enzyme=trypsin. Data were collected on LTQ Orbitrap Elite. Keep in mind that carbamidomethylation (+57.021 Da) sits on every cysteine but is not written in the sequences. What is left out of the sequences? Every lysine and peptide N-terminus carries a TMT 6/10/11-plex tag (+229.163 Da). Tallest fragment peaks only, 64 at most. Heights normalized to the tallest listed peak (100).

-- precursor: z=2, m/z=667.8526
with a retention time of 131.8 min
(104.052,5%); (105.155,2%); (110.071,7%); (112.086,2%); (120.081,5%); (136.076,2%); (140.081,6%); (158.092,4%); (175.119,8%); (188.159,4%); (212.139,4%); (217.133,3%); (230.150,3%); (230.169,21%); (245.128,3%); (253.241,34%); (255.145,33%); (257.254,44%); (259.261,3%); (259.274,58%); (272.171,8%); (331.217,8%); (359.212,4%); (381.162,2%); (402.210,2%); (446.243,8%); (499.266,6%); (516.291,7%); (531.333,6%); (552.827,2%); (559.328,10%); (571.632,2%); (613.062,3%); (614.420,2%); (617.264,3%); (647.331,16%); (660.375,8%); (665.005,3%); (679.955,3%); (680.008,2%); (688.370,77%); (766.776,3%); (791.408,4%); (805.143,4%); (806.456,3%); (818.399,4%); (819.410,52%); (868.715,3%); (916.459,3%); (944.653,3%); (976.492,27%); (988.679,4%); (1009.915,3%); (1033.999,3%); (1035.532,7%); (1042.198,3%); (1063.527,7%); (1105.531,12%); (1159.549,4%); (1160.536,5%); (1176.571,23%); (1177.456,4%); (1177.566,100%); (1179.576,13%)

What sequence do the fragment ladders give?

The neutral mass of the precursor (m/z 667.8526, 2+) is 1333.691 Da.

The y ladder begins at 19.018 (water plus a proton) and is read from the C-terminus:
y1 175.119: +156.101 = R
y2 272.171: +97.052 = P
y4 516.291: +244.120 = maybe F + P, or L/I + M; order not shown
y5 647.331: +131.040 = M
y? 976.492: +329.161 = a gap of unknown composition
MH+ minus the last y ion: 358.21 = E with the terminal +229.16

In the b series, reading runs from the N-terminus and begins at a proton (1.007):
b1 359.212: +358.205 = E with the terminal +229.16
b2 446.243: +87.031 = S
b3 559.328: +113.085 = L/I
b4 688.370: +129.042 = E
b5 819.410: +131.040 = M
b6 916.459: +97.049 = P
b7 1063.527: +147.068 = F
Delta mass, final b ion to full peptide (MH+ minus water): 253.16 = maybe P + R; order not shown

Sequence matched: ESLEMPFPR (theoretical mass 1333.690 Da). Telling L from I takes more than these masses.

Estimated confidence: confident
Interpreted peaks:
- b4, 688.370
- b5, 819.410
- y2-17, 255.145
- y8, 976.492
- tag ion, 230.169
- y5, 647.331
- b3, 559.328
- y2, 272.171
- a1, 331.217
- y1, 175.119
- a4, 660.375
- b2, 446.243
- y4, 516.291
- b7, 1063.527
- a7, 1035.532
- a3, 531.333
- y4-17, 499.266
- immonium F, 120.081
- immonium M, 104.052
- b1, 359.212
- y1-17, 158.092
- internal PF-28, 217.133
- b6, 916.459
- internal PF, 245.128
- immonium R-17, 112.086
- y3-17, 402.210